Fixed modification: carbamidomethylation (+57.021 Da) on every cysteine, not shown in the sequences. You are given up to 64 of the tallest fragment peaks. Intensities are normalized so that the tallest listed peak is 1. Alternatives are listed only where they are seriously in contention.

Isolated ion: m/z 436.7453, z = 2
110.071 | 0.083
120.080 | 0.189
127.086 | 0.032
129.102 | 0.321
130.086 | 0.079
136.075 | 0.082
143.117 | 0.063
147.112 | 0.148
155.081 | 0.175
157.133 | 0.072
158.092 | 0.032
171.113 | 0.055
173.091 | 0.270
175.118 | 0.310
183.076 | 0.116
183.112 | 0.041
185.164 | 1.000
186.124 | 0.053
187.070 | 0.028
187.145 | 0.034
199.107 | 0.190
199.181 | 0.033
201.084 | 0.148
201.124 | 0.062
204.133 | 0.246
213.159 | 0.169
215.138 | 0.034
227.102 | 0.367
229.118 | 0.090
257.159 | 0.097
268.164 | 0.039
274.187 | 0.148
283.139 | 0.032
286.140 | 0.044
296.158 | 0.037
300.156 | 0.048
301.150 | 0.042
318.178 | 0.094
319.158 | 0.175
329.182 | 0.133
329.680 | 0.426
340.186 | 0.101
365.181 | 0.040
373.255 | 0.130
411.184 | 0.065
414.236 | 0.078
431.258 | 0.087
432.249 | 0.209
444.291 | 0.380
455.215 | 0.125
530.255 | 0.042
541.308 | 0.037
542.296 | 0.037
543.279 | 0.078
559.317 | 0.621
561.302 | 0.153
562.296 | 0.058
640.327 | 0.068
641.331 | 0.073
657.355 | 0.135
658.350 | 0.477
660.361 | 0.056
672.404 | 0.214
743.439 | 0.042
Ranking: {"EALDAVVR": "very high"}
PTMs: none; Chemical formula: C37H65N11O13; Calculated monoisotopic mass: 871.4763 Da; Precursor mass error: -0.3 ppm; Matched intensity: 30%; Bond coverage: 7 of 7; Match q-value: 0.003; Observed mass: 871.476 Da; Order not fixed by the main ion series: none
Explained peaks:
175.12 → y1 +R
274.19 → y2 +V
373.26 → y3 +V
444.29 → y4 +A
559.32 → y5 +D
672.40 → y6 +L
743.44 → y7 +A
201.08 → b2 +EA
158.09 → y1-NH3
257.16 → y2-NH3
541.31 → y5-H2O
542.30 → y5-NH3
183.08 → b2-H2O
296.16 → b3-H2O
411.18 → b4-H2O
173.09 → a2
286.14 → int DAV
300.16 → int ALD

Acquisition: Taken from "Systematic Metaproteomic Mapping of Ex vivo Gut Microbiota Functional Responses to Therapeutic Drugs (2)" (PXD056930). Recorded for this sample: organism: human gut metagenome; material: feces (ex vivo cultured gut microbiota). Protease for the digest: trypsin. Acquisition: HCD on Orbitrap Exploris 480.